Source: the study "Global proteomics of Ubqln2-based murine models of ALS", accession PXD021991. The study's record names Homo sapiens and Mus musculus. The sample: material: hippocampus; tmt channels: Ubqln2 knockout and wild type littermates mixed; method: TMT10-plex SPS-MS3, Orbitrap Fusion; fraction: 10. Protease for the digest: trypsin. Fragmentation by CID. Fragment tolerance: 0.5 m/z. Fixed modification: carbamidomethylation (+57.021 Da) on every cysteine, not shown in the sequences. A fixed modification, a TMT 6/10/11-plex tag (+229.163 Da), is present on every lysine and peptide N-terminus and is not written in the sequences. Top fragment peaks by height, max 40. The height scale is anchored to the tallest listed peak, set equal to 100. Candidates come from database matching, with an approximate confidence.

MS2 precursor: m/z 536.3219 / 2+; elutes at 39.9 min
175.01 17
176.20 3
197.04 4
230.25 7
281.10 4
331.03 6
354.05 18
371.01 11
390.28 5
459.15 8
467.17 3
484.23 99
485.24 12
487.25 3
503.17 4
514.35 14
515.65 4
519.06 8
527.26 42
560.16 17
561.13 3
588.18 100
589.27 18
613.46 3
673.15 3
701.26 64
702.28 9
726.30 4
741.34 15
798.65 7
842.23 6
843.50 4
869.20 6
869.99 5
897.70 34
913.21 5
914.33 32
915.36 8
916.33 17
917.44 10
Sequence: TQELPVR
Assignment confidence: very strong
PTMs: only the fixed ones; Chemical formula: C44[13C]4H83N12[15N]O14; Share of listed intensity explained: 68%; Bonds covered: 5 of 6; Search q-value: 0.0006; Source protein: Rho GTPase-activating protein 39 (Arhgap39, P59281); Organism: Mus musculus; Neutral mass: 1070.629 Da; Residues the ladder does not order: P5-V6
Annotated peaks: y1 at 175.01 | b1 at 331.03 | y3-NH3 at 354.05 | y3 or y6^2 at 371.01 | b2 at 459.15 | y4-NH3 at 467.17 | y4 at 484.23 | y4 M+1 at 485.24 | precursor-H2O^2 at 527.26 | a3 at 560.16 | b3 at 588.18 | b3 M+1 at 589.27 | b4 at 701.26 | b4 M+1 at 702.28 | y6 at 741.34